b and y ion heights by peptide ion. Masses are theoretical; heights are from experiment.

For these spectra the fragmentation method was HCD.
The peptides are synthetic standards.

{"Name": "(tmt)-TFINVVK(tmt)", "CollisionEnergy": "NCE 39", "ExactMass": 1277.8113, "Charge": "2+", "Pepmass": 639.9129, "x": [331.2179,376.2757,475.3441,478.2863,574.4125,591.3704,688.4555,705.4133,801.5396,804.4817,903.5501,948.6080], "height": [77,100,62,66,24,38,45,44,19,32,19,19], "assignment": ["b_1","y_1","y_2","b_2","y_3","b_3","y_4","b_4","y_5","b_5","b_6","y_6"]}

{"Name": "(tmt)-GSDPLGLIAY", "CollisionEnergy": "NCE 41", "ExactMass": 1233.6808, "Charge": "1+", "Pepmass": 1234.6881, "x": [287.1917,374.2237,489.2506,586.3034,699.3875,756.4089,869.4930], "height": [7,11,100,8,11,23,4], "assignment": ["b_1","b_2","b_3","b_4","b_5","b_6","b_7"]}

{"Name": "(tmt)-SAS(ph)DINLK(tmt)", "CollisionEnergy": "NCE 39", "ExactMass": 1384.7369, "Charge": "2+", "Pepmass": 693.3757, "x": [317.2022,376.2757,388.2393,489.3598,603.4027,716.4868,831.5137], "height": [32,100,16,25,23,25,7], "assignment": ["b_1","y_1","b_2","y_2","y_3","y_4","y_5"]}

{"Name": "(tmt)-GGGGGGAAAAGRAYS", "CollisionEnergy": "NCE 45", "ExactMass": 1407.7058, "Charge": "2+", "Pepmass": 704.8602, "x": [269.1132,287.1917,344.2131,401.2346,458.2561,515.2775,535.2886,553.2729,572.2990,643.3361,652.3389,695.3471,714.3732,766.3842,785.4103,856.4474,894.4428,913.4689,1122.5287], "height": [9,11,12,8,10,10,21,6,51,100,6,9,75,7,53,18,7,13,9], "assignment": ["y_2","b_1","b_2","b_3","b_4","b_5","b_12(2+)","y_5","b_6","b_7","b_14(2+)","y_7","b_8","y_8","b_9","b_10","y_10","b_11","y_14"]}

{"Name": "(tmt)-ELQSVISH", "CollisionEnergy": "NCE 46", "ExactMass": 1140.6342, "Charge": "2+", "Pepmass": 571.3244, "x": [156.0768,243.1088,359.2128,472.2969,600.3555,687.3875,786.4559], "height": [100,16,33,31,50,45,7], "assignment": ["y_1","y_2","b_1","b_2","b_3","b_4","b_5"]}

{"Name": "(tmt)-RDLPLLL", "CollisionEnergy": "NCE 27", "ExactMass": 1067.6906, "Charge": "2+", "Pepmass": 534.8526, "x": [132.1019,245.1860,356.2212,386.2713,412.7632,469.3052,501.2982,568.4069,614.3823,824.5192,937.6032], "height": [5,15,5,2,32,100,24,16,7,16,4], "assignment": ["y_1","y_2","b_4(2+)","b_1","b_5(2+)","b_6(2+)","b_2","y_5","b_3","b_5","b_6"]}

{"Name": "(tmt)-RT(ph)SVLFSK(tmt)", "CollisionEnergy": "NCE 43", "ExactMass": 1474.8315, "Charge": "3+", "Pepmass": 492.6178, "x": [193.6393,232.1575,284.1463,327.6623,376.2757,377.1965,386.2713,433.7386,463.3078,610.3762,723.4603,753.3857,822.5287,866.4698,909.5607], "height": [25,1,39,11,50,9,6,4,100,71,20,1,3,1,3], "assignment": ["b_1(2+)","y_2(2+)","b_2(2+)","b_3(2+)","y_1","b_4(2+)","b_1","b_5(2+)","y_2","y_3","y_4","b_4","y_5","b_5","y_6"]}

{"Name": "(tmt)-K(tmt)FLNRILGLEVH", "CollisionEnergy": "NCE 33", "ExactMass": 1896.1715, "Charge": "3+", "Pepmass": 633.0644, "x": [156.0768,255.1452,294.2177,559.3660,672.4500,700.9608,757.5027,822.0240,871.5583], "height": [100,11,2,2,2,2,5,55,19], "assignment": ["y_1","y_2","b_1(2+)","b_5(2+)","b_7(2+)","b_8(2+)","b_9(2+)","b_10(2+)","b_11(2+)"]}

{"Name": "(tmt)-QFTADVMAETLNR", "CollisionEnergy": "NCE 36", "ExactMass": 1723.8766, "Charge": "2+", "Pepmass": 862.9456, "x": [175.1190,289.1619,352.1903,358.2288,402.2459,503.2936,505.2972,606.3448,632.3362,677.3820,703.3734,792.4089,834.4138,891.4774,933.4822,1022.5178,1048.5092,1093.5549,1119.5463,1220.5940,1222.5975,1323.6453,1367.6624,1550.7722], "height": [51,9,4,100,7,42,33,24,5,11,10,78,13,38,55,18,10,12,11,16,10,5,17,3], "assignment": ["y_1","y_2","y_6(2+)","b_1","y_3","y_4","b_2","b_3","y_5","b_4","y_6","b_5","y_7","b_6","y_8","b_7","y_9","b_8","y_10","y_11","b_9","b_10","y_12","b_12"]}

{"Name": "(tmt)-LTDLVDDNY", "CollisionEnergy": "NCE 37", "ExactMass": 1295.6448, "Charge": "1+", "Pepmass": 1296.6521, "x": [343.2543,444.3019,559.3289,672.4130,771.4814,886.5083,1001.5353,1115.5781], "height": [16,8,100,21,6,9,9,1], "assignment": ["b_1","b_2","b_3","b_4","b_5","b_6","b_7","b_8"]}

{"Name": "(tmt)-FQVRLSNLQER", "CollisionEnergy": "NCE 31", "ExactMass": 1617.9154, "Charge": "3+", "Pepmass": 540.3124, "x": [175.1190,304.1616,377.2386,380.7370,430.2352,432.2201,505.2972,537.8165,545.3042,557.8200,594.3585,604.3656,621.8493,658.3878,722.9091,746.3792,859.4632,1187.7098], "height": [100,7,10,40,2,13,42,37,13,5,33,12,9,49,77,30,24,1], "assignment": ["y_1","y_2","b_1","b_4(2+)","y_7(2+)","y_3","b_2","b_7(2+)","y_4","y_9(2+)","b_8(2+)","b_3","y_10(2+)","b_9(2+)","b_10(2+)","y_6","y_7","b_8"]}

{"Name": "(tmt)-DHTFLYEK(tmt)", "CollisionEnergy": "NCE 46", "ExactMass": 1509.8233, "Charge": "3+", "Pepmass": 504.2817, "x": [241.6317,292.1555,345.1971,365.6897,376.2757,482.2561,505.3183,583.3038,668.3817,730.3721,781.4657,843.4562], "height": [71,33,100,2,61,95,52,30,40,8,9,1], "assignment": ["b_2(2+)","b_3(2+)","b_1","b_4(2+)","y_1","b_2","y_2","b_3","y_3","b_4","y_4","b_5"]}

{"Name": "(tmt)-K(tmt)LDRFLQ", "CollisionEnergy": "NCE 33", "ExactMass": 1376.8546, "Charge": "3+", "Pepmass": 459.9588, "x": [147.0764,260.1605,294.2177,350.7597,408.2732,486.3238,559.8580,563.3300,616.4000,678.3569,791.4410], "height": [38,8,27,25,100,12,8,43,10,5,18], "assignment": ["y_1","y_2","b_1(2+)","b_2(2+)","b_3(2+)","b_4(2+)","b_5(2+)","y_4","b_6(2+)","y_5","y_6"]}